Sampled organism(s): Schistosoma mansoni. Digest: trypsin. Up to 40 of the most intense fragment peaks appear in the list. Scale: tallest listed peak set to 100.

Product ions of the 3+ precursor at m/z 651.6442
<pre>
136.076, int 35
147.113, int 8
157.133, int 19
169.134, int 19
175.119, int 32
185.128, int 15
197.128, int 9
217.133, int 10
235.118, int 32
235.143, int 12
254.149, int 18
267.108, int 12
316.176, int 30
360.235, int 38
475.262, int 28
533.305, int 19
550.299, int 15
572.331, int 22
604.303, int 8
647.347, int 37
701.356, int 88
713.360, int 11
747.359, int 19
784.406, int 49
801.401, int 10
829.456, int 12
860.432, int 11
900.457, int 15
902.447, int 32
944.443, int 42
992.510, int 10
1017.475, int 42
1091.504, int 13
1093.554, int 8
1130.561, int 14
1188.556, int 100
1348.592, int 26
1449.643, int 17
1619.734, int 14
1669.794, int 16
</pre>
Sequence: HPVGITC(+57.02)PFC(+57.02)HNSGITR
Reliability: 99%
PTMs: carbamidomethylation on C7 and carbamidomethylation on C10 | Calculated mass: 1951.9145 Da | Precursor error: -1.9 ppm | Bonds covered: 11 of 16 | Protein match: LITAF domain-containing protein (G4VQL3) | Order taken from the database: H1-P2, G4-I5, S13-T16
Ion assignments:
mz,ion
169.13,int. PV-CO
175.12,y1+
197.13,int. PV
235.12,b2+
254.15,int. PVG
316.18,b3-H2O+
533.31,y5+
647.35,y6+
747.36,b7-H2O+
784.41,y7+
944.44,y8+
1091.50,y9+
1188.56,y10+
1348.59,y11+
1449.64,y12+
1619.73,y14+
Looks chimeric with: ALVHEYFTYKPEDGKR (3+, m/z 651.67): b2+ 185.13, y3+ 360.24, y4+ 475.26, b5+ 550.30, y5+ 604.30, y6+ 701.36, b6+ 713.36, y7+ 829.46, b7+ 860.43, y8+ 992.51, y13+ 1669.79